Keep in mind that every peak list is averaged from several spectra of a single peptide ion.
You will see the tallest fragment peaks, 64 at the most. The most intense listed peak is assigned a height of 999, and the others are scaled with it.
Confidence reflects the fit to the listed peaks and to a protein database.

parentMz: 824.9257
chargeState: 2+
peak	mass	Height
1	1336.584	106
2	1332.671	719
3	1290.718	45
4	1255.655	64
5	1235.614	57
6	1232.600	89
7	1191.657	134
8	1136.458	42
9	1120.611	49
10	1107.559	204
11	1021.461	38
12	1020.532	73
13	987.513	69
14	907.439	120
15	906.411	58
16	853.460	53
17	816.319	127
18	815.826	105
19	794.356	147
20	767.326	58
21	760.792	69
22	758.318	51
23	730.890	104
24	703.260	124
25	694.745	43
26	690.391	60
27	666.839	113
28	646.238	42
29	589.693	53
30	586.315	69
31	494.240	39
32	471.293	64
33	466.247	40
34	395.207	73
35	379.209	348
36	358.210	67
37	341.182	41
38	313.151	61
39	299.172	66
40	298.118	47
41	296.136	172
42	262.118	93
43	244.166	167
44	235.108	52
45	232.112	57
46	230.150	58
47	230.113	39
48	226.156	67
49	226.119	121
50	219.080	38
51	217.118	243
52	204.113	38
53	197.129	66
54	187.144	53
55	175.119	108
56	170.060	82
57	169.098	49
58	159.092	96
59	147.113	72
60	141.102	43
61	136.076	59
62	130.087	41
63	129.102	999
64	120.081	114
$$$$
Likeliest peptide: STKPQSLINWDGFR
Confidence: 99%
Molecular formula: C74H113N21O22 | Share of listed intensity explained: 35% | Backbone bonds with an ion: 10 of 13 | Stretches of unproven order: S1-T2, N9-W10, G12-F13
Identified fragments: 120.081: Imm-F, 159.092: Imm-W, 175.119: y1, 299.172: b3-H2O, 313.151: internal PQS, 379.209: y3, 494.240: y4, 666.839: y11^2, 730.890: y12^2, 794.356: y6, 907.439: y7, 1020.532: y8, 1107.559: y9, 1235.614: y10, 1332.671: y11

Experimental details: Taxonomy: Escherichia coli. Fragmentation type: HCD.